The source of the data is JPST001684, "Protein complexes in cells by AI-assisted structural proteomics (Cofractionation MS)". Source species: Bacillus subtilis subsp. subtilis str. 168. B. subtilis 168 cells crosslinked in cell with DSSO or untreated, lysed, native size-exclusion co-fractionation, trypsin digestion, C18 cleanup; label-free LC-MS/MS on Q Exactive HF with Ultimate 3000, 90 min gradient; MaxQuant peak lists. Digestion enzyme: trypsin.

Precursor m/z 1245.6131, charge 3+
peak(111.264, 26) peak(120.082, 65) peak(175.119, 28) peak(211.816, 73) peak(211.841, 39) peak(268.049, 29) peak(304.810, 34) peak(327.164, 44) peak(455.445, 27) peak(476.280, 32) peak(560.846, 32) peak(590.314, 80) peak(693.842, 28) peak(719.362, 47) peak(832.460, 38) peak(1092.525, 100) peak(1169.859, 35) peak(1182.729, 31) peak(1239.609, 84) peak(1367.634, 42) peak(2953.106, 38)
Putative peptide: LNDYFETNGVTITFLPTQLAEQFMELENTSLR
Estimated confidence: low, 60%
Other contenders: other - low, 40%
Observed mass: 3733.817 Da
Peak assignments:
120.082: Imm-F
175.119: y1
327.164: int(PTQ)
476.280: y4
590.314: y5
719.362: y6
832.460: y7
1092.525: y9
1239.609: y10
1367.634: b12